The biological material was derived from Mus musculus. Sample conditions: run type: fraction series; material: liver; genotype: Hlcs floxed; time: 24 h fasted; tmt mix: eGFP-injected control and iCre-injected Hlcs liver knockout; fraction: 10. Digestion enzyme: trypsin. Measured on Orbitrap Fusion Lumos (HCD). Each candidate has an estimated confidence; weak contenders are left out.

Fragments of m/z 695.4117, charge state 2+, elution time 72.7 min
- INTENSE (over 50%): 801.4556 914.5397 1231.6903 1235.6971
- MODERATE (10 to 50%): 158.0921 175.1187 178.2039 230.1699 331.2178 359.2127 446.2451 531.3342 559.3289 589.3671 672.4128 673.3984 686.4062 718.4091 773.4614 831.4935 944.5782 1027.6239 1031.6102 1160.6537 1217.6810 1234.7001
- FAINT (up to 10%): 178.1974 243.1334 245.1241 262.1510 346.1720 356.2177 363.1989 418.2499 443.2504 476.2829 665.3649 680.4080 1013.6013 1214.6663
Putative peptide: (tmt)-ESILELITSR [confident]
Modifications: a TMT 6/10/11-plex tag on the N-terminus | Theoretical neutral mass: 1388.8078 Da | Precursor error: +0.8 ppm | Bond coverage: 9 of 9 | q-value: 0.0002 | Order not shown by the fragments: none
Fragment assignments:
158.0921,y1-NH3
175.1187,y1
230.1699,whole tag
243.1334,int(LE)
245.1241,y2-NH3
262.1510,y2
331.2178,a1
346.1720,y3-NH3
356.2177,int(ILE)
359.2127,b1
363.1989,y3
418.2499,a2
443.2504,int(SILE)
446.2451,b2
476.2829,y4
531.3342,a3
559.3289,b3
589.3671,y5
672.4128,b4
686.4062,precursor-H2O++
718.4091,y6
773.4614,a5
801.4556,b5
831.4935,y7
914.5397,b6
944.5782,y8
1013.6013,y9-H2O
1027.6239,b7
1031.6102,y9